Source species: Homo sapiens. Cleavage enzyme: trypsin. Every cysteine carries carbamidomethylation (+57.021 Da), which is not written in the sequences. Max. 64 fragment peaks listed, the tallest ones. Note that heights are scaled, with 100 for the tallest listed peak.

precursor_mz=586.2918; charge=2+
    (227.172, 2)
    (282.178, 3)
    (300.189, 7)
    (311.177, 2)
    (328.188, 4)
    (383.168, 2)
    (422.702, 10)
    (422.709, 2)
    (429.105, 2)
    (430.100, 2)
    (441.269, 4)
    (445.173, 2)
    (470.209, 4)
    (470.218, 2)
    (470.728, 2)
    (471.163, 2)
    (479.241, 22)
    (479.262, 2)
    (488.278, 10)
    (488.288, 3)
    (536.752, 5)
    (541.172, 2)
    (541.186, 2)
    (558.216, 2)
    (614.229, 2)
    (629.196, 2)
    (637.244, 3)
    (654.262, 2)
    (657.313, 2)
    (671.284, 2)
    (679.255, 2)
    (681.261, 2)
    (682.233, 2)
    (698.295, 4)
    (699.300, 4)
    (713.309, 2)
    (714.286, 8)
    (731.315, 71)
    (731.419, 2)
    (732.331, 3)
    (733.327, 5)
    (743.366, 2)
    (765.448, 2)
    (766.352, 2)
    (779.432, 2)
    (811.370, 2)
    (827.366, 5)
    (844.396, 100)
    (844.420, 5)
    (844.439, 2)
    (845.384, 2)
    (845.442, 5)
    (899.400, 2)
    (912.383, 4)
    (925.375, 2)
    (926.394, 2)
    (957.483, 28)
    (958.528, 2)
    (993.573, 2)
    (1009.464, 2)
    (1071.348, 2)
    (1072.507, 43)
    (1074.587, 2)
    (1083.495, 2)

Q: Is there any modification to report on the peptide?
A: Yes, this peptide carries phosphorylation on Y5.

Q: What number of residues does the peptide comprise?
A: A total of 9 residues.

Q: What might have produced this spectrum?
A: VDILY[Phospho]NNIK
Conf.: 99%
Could also be: none

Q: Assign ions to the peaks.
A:
300.189,a3
328.188,b3
422.702,y6++
441.269,b4
470.728,y7-NH3++
471.163,int LY[Phospho]N
479.241,y7++
488.278,y4
536.752,y8++
714.286,y5-NH3
731.315,y5
827.366,y6-NH3
844.396,y6
912.383,b7
957.483,y7
1072.507,y8

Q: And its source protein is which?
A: FACT complex subunit SPT16 (SUPT16H, Q9Y5B9), residues 697 to 705.

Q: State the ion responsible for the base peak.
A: Assignment for m/z 844.396: y6, i.e. the last 6 residues (LYNNIK), charge 1+.

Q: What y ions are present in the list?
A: y4, y5, y6, y7 and y8.